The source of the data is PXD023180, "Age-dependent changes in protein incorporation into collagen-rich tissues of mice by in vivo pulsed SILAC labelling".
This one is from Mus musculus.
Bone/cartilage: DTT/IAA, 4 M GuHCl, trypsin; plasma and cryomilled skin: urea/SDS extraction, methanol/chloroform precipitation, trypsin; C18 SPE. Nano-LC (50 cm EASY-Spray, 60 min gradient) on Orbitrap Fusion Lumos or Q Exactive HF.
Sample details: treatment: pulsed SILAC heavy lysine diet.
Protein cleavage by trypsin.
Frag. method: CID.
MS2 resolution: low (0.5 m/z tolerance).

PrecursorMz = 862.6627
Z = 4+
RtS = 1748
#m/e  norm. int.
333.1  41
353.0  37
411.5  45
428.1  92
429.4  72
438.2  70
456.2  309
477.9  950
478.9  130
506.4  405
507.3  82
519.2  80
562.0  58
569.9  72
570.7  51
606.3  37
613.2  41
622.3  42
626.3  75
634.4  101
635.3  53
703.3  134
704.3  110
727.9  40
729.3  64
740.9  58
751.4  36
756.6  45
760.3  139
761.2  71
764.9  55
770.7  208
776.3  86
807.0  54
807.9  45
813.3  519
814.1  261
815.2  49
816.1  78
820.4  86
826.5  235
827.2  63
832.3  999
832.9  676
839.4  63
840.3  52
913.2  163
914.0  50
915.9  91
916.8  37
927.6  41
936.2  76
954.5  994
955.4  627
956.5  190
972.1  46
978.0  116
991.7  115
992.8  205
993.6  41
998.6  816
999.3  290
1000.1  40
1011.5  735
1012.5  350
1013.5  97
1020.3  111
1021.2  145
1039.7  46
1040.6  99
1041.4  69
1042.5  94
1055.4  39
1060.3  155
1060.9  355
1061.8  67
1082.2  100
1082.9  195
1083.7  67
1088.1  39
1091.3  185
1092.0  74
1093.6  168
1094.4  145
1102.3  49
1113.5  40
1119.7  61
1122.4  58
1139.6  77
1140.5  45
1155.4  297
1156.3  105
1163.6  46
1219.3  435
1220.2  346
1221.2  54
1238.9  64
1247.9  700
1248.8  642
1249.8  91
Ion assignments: 832.3 b28(3+), 954.5 y10, 477.9 y10(2+), 1011.5 y11, 1247.9 b28(2+), 955.4 y10 isotope, 813.3 b27(3+), 1219.3 b27(2+), 506.4 y11(2+), 1012.5 y11 isotope, 456.2 b5, 1155.4 b26(2+), 770.7 b26(3+), 1091.3 b24(2+), 913.2 b20(2+), 1060.3 y35(3+), 760.3 y8, 703.3 y7, 634.4 y14(2+), 1082.2 b24-H2O(2+) or b36(3+), 915.9 b31(3+), 776.3 b9-H2O, 519.2 y5, 1139.6 y12, 626.3 b7, 761.2 y8 isotope, 438.2 b5-H2O, 1119.7 b25(2+), 1140.5 y12 isotope, 333.1 y3, 606.3 y6
Top hit: GLVGEP(+15.99)GPAGSKGESGNKGEP(+15.99)GSVGAQGPPGPSGEEGK
Reliability: medium, 75%
Close rivals: something unlisted (very low, 25%)
Measured neutral mass: 3446.622 Da